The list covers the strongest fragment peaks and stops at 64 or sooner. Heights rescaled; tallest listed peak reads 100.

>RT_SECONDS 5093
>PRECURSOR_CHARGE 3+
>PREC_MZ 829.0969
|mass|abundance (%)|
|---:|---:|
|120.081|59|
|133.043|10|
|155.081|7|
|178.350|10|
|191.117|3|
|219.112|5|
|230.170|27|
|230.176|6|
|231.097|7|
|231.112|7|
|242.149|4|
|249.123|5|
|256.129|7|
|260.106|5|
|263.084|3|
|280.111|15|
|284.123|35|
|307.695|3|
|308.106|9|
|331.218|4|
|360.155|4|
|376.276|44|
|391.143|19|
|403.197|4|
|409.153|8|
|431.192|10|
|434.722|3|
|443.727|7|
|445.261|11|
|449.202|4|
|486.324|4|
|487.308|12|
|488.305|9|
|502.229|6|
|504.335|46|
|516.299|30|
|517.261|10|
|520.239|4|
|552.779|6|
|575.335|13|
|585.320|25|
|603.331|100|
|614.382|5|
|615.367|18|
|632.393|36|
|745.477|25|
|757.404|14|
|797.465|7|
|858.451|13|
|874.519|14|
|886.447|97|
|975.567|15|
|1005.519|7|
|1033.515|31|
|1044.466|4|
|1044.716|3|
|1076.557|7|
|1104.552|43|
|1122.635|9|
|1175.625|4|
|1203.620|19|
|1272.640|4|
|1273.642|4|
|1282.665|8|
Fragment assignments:
120.081 Imm-F
133.043 Imm-C(cam)
155.081 int(PG)
191.117 int(FA-CO)
219.112 int(FA)
230.170 whole tag
231.097 int(TE)
231.112 int(FT-H2O)
242.149 int(LQ)
249.123 int(FT)
256.129 int(ASP)
260.106 int(VC(+57.02))
280.111 int(C(+57.02)F-CO)
284.123 int(PGE)
308.106 int(C(+57.02)F)
331.218 b1
376.276 y1
391.143 int(C(+57.02)FT-H2O)
409.153 int(C(+57.02)FT)
431.192 int(PGEF)
445.261 b2
486.324 y2-H2O
487.308 y2-NH3
488.305 a3
502.229 int(PGEFA)
504.335 y2
516.299 b3
575.335 a4
585.320 b4-H2O
603.331 b4
614.382 y3-H2O
615.367 y3-NH3
632.393 y3
745.477 y4
757.404 b6
858.451 a7
874.519 y5
886.447 b7
975.567 y6
1005.519 a8
1033.515 b8
1076.557 a9
1104.552 b9
1122.635 y7
1175.625 a10
1203.620 b10
1282.665 y8
Assignment: (+229.16)-TNASPGEFAVC(+57.02)FTELQQK(+229.16)
Confidence: 99%
Could also be: n/a
Modified residues: a TMT 6/10/11-plex tag on the N-terminus, carbamidomethylation on C11 and a TMT 6/10/11-plex tag on K18 | Formula: C104[13C]8H175N25[15N]2O34S | Theoretical neutral mass: 2484.2725 Da | Error: -1.4 ppm | Bonds covered: 16 of 17 | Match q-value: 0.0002 | Taxon: Homo sapiens | Residues the ladder does not order: P5-G6

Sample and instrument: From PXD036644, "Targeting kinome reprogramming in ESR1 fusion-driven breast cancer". Species in the dataset: Homo sapiens and Mus musculus. Recorded for this sample: material: patient-derived xenograft tumor; clinical group: ER-positive breast cancer; fraction: 05. Digestion was done with trypsin. Spectra were recorded on LTQ Orbitrap using HCD fragmentation.